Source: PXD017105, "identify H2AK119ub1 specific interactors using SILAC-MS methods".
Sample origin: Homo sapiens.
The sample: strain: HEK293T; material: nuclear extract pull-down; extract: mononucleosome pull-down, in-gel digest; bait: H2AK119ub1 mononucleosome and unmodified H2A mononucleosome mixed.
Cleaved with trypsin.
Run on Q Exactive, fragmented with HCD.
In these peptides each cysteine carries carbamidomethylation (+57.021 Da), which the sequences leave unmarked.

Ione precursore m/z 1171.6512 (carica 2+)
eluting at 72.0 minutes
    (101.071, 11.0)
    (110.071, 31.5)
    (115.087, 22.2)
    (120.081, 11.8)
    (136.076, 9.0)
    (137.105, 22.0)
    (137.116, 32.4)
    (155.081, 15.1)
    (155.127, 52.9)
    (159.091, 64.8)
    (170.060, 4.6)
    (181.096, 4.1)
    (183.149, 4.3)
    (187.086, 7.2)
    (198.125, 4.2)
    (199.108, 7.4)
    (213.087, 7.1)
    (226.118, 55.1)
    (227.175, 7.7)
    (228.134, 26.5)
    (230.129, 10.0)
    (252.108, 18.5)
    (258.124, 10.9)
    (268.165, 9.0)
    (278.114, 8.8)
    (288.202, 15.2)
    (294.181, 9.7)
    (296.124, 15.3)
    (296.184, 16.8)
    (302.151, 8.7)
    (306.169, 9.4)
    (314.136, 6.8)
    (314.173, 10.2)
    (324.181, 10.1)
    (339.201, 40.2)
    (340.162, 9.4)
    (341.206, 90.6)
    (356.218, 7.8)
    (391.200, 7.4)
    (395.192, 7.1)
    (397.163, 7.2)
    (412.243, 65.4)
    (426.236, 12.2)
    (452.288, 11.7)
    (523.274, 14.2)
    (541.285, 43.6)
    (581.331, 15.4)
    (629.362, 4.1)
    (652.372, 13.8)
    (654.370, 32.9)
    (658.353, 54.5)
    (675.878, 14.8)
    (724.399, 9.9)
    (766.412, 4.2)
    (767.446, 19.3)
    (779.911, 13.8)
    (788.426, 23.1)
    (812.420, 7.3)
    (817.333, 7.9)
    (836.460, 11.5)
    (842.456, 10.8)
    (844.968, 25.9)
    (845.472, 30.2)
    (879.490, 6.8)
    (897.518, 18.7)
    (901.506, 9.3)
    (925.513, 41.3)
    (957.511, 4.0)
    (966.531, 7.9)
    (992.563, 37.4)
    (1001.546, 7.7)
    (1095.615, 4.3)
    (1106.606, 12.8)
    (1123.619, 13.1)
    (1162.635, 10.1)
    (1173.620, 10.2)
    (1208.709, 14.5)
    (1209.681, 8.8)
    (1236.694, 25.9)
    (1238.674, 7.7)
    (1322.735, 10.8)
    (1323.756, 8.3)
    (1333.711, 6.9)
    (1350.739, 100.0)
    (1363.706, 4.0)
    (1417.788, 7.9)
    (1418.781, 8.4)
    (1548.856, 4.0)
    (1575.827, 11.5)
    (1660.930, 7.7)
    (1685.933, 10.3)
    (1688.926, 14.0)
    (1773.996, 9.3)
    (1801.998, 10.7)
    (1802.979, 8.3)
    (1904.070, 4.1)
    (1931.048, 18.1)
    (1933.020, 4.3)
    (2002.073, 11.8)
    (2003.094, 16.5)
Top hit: LNYTR(+10)PGLPTLNPQLLEAWK(+8) - very strong, 99%
Modified residues: a heavy SILAC label on R5 and a heavy SILAC label on K20
Monoisotopic mass: 2341.2913 Da
Bond coverage: 15 of 19
Protein: Zinc finger protein 512B (ZNF512B, Q96KM6)
Location: 722-741
Species: Homo sapiens
Neutral mass: 2341.288 Da
Residues the ladder does not order: L1-N2, T4-R5, P6-G7, P9-T10
Matched peaks:
1350.739 b12
341.206 y2
412.243 y3
159.091 immonium W
226.118 int(PQ)
658.353 b5
155.127 y1
541.285 y4
925.513 b8
339.201 int(PQL)
992.563 y8
654.370 y5
137.116 y1-18
845.472 b15^2+i
228.134 b2
844.968 b15^2
1236.694 b11
788.426 b14^2
767.446 y6
897.518 a8
1931.048 b17
581.331 int(PQLLE)
155.081 int(PG)
675.878 b12^2
523.274 y4-18
1688.926 b15
779.911 b14-17^2
1123.619 b10
1106.606 y9
426.236 int(PTLN)
2002.073 b18
452.288 int(PQLL)
836.460 b15-17^2
1575.827 b14
101.071 immonium Q
258.124 int(AW)
1322.735 a12
1801.998 b16
314.173 int(LEA)
324.181 y2-17
1162.635 prec-18^2
230.129 int(AW-28)
724.399 b13^2
340.162 int(NPQ)
901.506 b16^2
136.076 immonium Y
268.165 int(TR(+10))
278.114 int(NY)
1418.781 y12+i
1417.788 y12
356.218 int(LLE)
1001.546 b18^2
227.175 int(LL)
1660.930 a15
391.200 b3
199.108 int(PT)
812.420 b7
1333.711 b12-17
1095.615 a10
198.125 int(PQ-28)
181.096 int(PT-18)
957.511 b17-17^2